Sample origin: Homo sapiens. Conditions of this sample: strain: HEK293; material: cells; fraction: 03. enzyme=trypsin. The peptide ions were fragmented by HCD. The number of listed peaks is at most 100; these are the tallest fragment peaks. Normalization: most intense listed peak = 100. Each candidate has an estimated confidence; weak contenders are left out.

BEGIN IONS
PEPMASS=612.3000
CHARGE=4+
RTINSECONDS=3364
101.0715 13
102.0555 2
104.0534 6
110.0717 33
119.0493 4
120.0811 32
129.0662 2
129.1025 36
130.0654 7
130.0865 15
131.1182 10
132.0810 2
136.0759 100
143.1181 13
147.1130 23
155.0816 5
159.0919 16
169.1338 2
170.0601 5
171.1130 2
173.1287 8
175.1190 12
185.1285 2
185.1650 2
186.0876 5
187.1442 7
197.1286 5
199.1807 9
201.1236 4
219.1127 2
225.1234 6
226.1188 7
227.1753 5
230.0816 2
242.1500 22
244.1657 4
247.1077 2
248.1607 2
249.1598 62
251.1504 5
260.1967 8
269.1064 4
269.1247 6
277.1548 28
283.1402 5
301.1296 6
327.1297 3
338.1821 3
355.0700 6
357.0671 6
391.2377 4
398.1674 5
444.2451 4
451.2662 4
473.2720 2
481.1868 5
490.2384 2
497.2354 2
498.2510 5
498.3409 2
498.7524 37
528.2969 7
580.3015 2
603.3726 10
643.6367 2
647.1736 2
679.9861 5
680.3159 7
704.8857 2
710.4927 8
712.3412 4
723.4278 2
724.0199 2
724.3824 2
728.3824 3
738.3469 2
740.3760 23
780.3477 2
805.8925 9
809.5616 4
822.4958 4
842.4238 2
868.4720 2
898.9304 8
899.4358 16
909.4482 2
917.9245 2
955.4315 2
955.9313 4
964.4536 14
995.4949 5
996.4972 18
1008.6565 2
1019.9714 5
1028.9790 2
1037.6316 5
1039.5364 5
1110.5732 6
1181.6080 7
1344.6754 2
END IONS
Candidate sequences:
- LYLQ[+0.9840]MWEHYAAGNKPDHMIK [strong, 95%]
Mods: deamidation on Q4
Formula: C112H164N28O30S2
Calculated monoisotopic mass: 2445.1610 Da
Error: +4.1 ppm
Protein match: UDP-N-acetylglucosamine--peptide N-acetylglucosaminyltransferase 110 kDa subunit (OGT, O15294)
Position in protein: 1019-1038
Taxon: Homo sapiens
Explained peaks: int AG-CO (101.0715), imm. E (102.0555), imm. M (104.0534), imm. H (110.0717), int AG (129.0662), y1-H2O (129.1025), y1-NH3 (130.0865), imm. Y (136.0759), y1 (147.1130), imm. W (159.0919), a2 (249.1598), y2 (260.1967), int HM (269.1064), b2 (277.1548), int HY (301.1296), y3 (391.2377), int PDHM (481.1868), y4 (528.2969), y6 (740.3760), y14^2+ (805.8925), y7 (868.4720), y15^2+ (898.9304), y15^2+ M+1 (899.4358), y16-NH3^2+ (955.9313), y16^2+ (964.4536), y17^2+ (1028.9790), y9 (1039.5364), y10 (1110.5732), y11 (1181.6080), y12 (1344.6754)